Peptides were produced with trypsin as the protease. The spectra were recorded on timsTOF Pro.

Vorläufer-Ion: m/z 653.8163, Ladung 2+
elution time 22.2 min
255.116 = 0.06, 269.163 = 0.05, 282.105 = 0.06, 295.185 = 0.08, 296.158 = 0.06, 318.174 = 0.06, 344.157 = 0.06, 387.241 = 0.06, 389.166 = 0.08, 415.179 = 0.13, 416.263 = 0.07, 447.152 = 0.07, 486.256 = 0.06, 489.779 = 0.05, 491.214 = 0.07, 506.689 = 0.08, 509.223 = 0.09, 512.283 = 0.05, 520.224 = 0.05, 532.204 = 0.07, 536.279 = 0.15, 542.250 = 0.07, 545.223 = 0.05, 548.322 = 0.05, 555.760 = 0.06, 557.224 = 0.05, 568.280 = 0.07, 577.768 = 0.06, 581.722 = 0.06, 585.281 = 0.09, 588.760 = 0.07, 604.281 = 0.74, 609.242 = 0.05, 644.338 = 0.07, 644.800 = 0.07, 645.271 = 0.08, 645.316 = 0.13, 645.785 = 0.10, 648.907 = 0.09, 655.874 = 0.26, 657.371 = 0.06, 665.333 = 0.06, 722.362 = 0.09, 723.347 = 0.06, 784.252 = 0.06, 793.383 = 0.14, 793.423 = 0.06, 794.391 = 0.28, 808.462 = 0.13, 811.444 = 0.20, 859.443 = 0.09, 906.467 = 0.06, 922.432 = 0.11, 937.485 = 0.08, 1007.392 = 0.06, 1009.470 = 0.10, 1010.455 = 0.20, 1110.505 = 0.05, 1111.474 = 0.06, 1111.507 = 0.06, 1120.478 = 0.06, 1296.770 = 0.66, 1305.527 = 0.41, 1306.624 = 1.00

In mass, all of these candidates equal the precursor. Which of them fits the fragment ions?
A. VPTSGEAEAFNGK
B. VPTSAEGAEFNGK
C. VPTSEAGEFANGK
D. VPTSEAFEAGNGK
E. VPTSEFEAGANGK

C fits best. Matching the b and y ions to the spectrum gives 8 for A, 8 for B, 10 for C, 8 for D and 7 for E.

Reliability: 99%
Explained peaks: 318.174 [y3], 536.279 [y5], 665.333 [y6], 793.383 [y8], 922.432 [y9], 1009.470 [y10], 1110.505 [y11], 555.760 [y11^2], 604.281 [y12^2], 585.281 [b6], 644.800 [p-H2O^2], 645.316 [p-NH3^2], 1306.624 [p], 389.166 [internal-TSEA], 415.179 [internal-PTSE], 1111.507 [y11 13C]